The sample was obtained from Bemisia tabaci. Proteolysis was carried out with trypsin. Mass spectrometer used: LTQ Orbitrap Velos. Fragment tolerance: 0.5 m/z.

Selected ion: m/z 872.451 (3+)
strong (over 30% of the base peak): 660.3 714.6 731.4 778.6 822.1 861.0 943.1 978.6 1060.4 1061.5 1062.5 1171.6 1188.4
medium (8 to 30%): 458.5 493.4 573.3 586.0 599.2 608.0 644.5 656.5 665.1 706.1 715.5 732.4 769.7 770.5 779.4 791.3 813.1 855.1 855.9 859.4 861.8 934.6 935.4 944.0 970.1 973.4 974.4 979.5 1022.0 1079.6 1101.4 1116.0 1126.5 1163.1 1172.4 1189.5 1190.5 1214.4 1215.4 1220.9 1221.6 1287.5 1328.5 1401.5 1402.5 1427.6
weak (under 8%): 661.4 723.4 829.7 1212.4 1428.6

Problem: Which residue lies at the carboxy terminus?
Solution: Arginine, written R.

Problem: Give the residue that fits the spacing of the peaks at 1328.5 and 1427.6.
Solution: A difference of 99.1 is observed; it matches valine (V), residue mass 99.1.

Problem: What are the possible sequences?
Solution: LNHKPFSYNINVQSNQASDAIVR, 99%

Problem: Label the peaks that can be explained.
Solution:
  714.6 b12(2+)
  778.6 b13(2+)
  1060.4 y10
  1188.4 y11
  1061.5 y10 isotope
  943.1 b16(2+)
  1171.6 b21(2+)
  731.4 y7
  660.3 y6
  822.1 b14(2+)
  978.6 b17(2+)
  665.1 b11(2+)
  973.4 y9
  1079.6 b19(2+)
  1189.5 y11 isotope
  859.4 y8
  608.0 b10(2+)
  974.4 y9 isotope
  732.4 y7 isotope
  1287.5 y12
  1401.5 y13
  1427.6 b12
  1126.5 y20(2+)
  1328.5 b11
  1402.5 y13 isotope
  573.3 y5
  644.5 y12(2+)
  1101.4 b9
  1022.0 b18(2+)
  813.1 b14-18(2+)
  661.4 y6 isotope
  1428.6 b12 isotope

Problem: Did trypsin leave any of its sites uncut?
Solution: None.

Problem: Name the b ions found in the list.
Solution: b9, b10, b11, b12, b13, b14, b16, b17, b18, b19 and b21.